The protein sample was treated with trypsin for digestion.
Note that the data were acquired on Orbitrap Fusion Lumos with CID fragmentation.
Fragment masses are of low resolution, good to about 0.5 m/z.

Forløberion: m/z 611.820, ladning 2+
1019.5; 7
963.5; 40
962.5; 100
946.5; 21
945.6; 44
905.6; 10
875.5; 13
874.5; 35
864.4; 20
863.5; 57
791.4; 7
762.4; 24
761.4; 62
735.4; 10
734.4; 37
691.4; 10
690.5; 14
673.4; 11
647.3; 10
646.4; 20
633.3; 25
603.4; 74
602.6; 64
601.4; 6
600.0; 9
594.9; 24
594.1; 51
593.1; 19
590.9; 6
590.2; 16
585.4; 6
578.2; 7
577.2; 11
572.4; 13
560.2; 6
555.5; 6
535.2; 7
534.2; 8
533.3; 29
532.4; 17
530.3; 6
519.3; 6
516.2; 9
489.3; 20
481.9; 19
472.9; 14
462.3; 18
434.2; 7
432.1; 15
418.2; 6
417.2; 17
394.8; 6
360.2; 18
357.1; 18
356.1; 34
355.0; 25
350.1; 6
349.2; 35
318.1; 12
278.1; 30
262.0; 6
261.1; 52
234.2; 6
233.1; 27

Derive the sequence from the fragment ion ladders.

The precursor ion at m/z 611.820 carries charge 2+, so its neutral mass is 1221.625 Da.

y series (read from the C-terminus; start 19.018, water plus a proton):
y? 318.1: +299.1 = tentatively L/I + W, order unknown
y? 417.2: +99.1 = V
y? 532.4: +115.2 = D
y? 633.3: +100.9 = T
y? 734.4: +101.1 = T
y? 863.5: +129.1 = E
y? 962.5: +99.0 = V
From: last y ion; to: whole peptide (MH+); difference: 260.1 = tentatively E + M, or F + L/I, or L/I + M(+15.99), or P + Y, order unknown

The b ladder begins at 1.007 (a proton) and is read from the N-terminus:
b2 261.1: +260.1 = tentatively E + M, or F + L/I, or L/I + M(+15.99), or P + Y, order unknown
b3 360.2: +99.1 = V
b4 489.3: +129.1 = E
b5 590.2: +100.9 = T
b? 1019.5: +429.3 = a gap, left open
Taking water and the last b ion from MH+ leaves 185.1 = tentatively A + N, or G + K/Q, order unknown

Across the two ladders, b 1019.5 to the complement of y 318.1: 114.0 = N

These singly charged ions give only part of the sequence: (260.1 Da)VETTDVN(185.1 Da).

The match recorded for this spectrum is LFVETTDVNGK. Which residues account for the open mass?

LF weighs 260.152, for the gap of 260.1.
GK weighs 185.116, for the gap of 185.1.
The peptide's calculated mass is 1221.624 Da.

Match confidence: confident
Fragment ions: y3 = 318.1, y4 = 417.2, y5 = 532.4, y6 = 633.3, y7 = 734.4, y8 = 863.5, y8(2+) = 432.1, y9 = 962.5, y9(2+) = 481.9, y10(2+) = 555.5, b2 = 261.1, b3 = 360.2, b4 = 489.3, b5 = 590.2, b9 = 1019.5, b6-H2O = 673.4, a2 = 233.1, parent-H2O(2+) = 602.6, y4 isotope = 418.2, y7 isotope = 735.4, y8 isotope = 864.4, y9 isotope = 963.5